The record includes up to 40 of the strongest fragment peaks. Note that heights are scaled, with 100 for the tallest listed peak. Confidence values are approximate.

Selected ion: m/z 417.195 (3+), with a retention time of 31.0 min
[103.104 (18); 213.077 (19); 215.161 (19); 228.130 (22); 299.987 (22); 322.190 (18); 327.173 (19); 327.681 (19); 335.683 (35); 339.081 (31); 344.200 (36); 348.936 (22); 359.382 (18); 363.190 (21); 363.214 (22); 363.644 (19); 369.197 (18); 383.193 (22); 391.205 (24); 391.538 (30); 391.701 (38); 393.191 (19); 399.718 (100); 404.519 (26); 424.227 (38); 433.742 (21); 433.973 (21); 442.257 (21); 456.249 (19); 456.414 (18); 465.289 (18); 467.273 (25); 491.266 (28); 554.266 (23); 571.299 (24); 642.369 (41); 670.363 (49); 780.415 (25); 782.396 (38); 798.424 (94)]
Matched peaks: 327.17 = b(6)-NH3 2+, 335.68 = b(6) 2+, 339.08 = y(2), 391.21 = b(7)-NH3 2+, 399.72 = b(7) 2+, 424.23 = b(4), 554.27 = b(5)-NH3, 571.30 = b(5), 642.37 = a(6), 670.36 = b(6), 780.42 = b(7)-H2O, 798.42 = b(7)
Ranked matches:
1. KGTHFVQLC[Carbamidomethyl]C[Carbamidomethyl] (probable, 90%)
Modifications: carbamidomethylation on C9 and carbamidomethylation on C10
Theoretical neutral mass: 1248.5743 Da
Matched intensity: 44%
Cleavages seen: 5 of 9
From protein: Methylcrotonoyl-CoA carboxylase beta chain, mitochondrial (MCCC2, Q9HCC0)
Protein positions: 383-392
Precursor neutral mass: 1248.563 Da
Specificity: one end was not made by the enzyme

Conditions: organism=Homo sapiens. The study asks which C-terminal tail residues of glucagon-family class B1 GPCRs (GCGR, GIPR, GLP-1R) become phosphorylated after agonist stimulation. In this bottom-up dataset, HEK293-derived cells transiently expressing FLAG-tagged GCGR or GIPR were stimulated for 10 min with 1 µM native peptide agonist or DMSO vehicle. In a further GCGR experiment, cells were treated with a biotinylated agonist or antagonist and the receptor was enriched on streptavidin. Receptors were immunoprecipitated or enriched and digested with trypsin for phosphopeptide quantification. The sample: strain: FreeStyle 293-F; material: cells; treatment: biotinylated GCGR agonist; dose: 1 µM; time: 10 min. Digestion enzyme: trypsin.